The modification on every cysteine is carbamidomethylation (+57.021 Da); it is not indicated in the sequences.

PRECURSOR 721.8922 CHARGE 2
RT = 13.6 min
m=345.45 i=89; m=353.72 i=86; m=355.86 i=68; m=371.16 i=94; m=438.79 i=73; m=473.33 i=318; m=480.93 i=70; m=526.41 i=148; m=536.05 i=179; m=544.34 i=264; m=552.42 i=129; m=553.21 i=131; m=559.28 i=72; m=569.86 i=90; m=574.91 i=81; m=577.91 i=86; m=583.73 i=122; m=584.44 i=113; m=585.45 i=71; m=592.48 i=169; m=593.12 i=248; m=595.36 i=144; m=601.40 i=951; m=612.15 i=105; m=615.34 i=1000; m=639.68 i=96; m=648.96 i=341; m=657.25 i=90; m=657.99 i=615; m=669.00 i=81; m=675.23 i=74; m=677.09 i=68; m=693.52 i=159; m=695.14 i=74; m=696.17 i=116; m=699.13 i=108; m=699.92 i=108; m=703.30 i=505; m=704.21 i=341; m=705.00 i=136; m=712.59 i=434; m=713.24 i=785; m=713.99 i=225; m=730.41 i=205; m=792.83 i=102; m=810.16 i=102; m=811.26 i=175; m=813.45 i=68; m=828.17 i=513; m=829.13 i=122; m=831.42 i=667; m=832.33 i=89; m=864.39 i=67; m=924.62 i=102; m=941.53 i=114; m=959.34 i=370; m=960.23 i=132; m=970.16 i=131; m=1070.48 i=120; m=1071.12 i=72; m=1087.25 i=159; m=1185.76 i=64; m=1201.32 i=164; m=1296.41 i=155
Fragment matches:
- 473.33: y4
- 544.34: y5 +A
- 615.34: y6 +A
- 730.41: y7 +D
- 831.42: y8 +T
- 959.34: y9 +Q
- 1087.25: y10 +Q
- 1201.32: y11 +N
- 601.40: y11++
- 657.99: y12++ +I
- 693.52: y13++ +A
- 355.86: b4
- 612.15: b6 +QQ
- 828.17: b8 +TD
- 970.16: b10 +AA
- 1296.41: b13 +GLR
- 813.45: y8-H2O
- 1070.48: y10-NH3
- 595.36: b6-NH3
- 695.14: b7-H2O
- 696.17: b7-NH3
- 810.16: b8-H2O
- 811.26: b8-NH3
- 648.96: b13++ or y12-H2O++
- 712.59: parent-H2O++
- 829.13: b8 13C
- 832.33: y8 13C
- 960.23: y9 13C
Peptide: GAINQQTDAAGLRK
Reliability: 0.99
Modified residues: none
Error: +4.2 ppm
Protein's organism: Trichococcus patagoniensis

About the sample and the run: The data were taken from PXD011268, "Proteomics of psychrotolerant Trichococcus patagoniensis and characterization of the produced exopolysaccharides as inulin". Sample: Trichococcus patagoniensis. Sample conditions: strain: DSM 18806T; material: cells; treatment: growth at 30 °C; extract: French press lysate, in-gel tryptic digest; fraction: gel slice b. Proteolysis: trypsin. Setup: LTQ Orbitrap, CID. Expect fragment mass errors of up to 0.5 m/z.